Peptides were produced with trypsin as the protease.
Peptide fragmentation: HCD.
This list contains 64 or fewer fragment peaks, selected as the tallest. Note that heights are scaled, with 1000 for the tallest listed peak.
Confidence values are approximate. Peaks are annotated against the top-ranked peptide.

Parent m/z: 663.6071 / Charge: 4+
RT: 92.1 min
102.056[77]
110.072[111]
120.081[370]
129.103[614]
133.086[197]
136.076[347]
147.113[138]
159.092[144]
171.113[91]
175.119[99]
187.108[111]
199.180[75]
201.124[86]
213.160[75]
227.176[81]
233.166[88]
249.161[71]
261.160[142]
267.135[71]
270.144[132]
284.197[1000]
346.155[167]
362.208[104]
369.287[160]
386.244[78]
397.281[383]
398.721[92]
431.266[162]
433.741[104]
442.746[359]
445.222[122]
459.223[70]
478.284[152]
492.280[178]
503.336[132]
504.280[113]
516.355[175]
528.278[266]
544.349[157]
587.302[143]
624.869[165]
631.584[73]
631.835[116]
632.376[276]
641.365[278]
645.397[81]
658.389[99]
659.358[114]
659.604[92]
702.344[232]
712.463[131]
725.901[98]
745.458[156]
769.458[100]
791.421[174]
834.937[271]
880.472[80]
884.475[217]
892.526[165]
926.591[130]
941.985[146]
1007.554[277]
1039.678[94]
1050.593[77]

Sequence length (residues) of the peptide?
It contains 22 residues.

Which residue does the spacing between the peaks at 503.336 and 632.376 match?
A residue mass of 129.043, that of glutamate (E), matches the observed gap of 129.040.

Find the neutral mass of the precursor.
Using (m/z − 1.00728) × 4, the mass is 2650.399 Da.

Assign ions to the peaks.
147.11 (y1) | 503.34 (y4) | 632.38 (y5) | 745.46 (y6) | 249.16 (y6 3+) | 892.53 (y7) | 1007.55 (y8) | 504.28 (y8 2+) | 624.87 (y10 2+) | 725.90 (y12 2+) | 791.42 (y13 2+) | 834.94 (y14 2+) | 941.99 (y16 2+) | 528.28 (b4) | 641.37 (b5) | 769.46 (b6) | 442.75 (b7 2+) | 492.28 (b8 2+) | 702.34 (b12 2+) | 587.30 (b15 3+) | 129.10 (y1-H2O) | 433.74 (b7-H2O 2+) | 659.36 (precursor-NH3 4+) | 884.48 (precursor 3+) | 187.11 (int. VS) | 201.12 (int. SI) | 233.17 (int. FL-CO) | 261.16 (int. FL) | 102.06 (Imm-E) | 120.08 (Imm-F) | 659.60 (precursor-NH3 4+ isotope)

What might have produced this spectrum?
#1 LREEIKDVSMSDLKDFLESIRK (0.99)